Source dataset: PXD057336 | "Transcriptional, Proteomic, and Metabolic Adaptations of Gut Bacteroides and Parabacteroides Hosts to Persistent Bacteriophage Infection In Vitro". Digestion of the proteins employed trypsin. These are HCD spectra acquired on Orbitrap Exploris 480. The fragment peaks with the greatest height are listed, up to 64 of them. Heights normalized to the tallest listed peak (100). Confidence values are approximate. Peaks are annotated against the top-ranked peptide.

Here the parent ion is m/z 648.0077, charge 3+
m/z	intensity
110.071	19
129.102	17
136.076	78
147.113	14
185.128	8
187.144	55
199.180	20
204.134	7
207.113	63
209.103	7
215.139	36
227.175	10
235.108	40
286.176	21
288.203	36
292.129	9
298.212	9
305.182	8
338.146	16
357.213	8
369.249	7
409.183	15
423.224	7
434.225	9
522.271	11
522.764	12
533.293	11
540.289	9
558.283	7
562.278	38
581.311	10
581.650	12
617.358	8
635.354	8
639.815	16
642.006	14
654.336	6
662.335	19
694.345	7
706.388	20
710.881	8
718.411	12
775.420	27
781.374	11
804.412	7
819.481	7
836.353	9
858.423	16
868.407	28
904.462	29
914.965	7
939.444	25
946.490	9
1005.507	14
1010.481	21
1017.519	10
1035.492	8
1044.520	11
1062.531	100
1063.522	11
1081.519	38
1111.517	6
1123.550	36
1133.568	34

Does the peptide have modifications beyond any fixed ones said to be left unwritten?
No.

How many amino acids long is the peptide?
Length: 17 residues.

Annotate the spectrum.
imm(H) = 110.071, y2 = 288.203, int AII = 298.212, b3 = 338.146, int AIIA = 369.249, b4 = 409.183, b5 = 522.271, y4 = 540.289, y9++ = 562.278, b6 = 635.354, prec-H2O+++ = 642.006, y11++ = 654.336, b7 = 706.388, y12++ = 710.881, y9 = 1123.550

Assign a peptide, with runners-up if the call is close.
EAHAIIAIPEDNKHDLR
Confidence in the match: 0.95
Likely co-fragmented peptide: YAGTELEVEGTK [z=2] - y1 = 147.113, b2 = 235.108, b3 = 292.129, y3 = 305.182, y4 = 434.225, y5 = 533.293, y6 = 662.335, y7 = 775.420, y8 = 904.462, y9 = 1005.507, y10 = 1062.531, y11 = 1133.568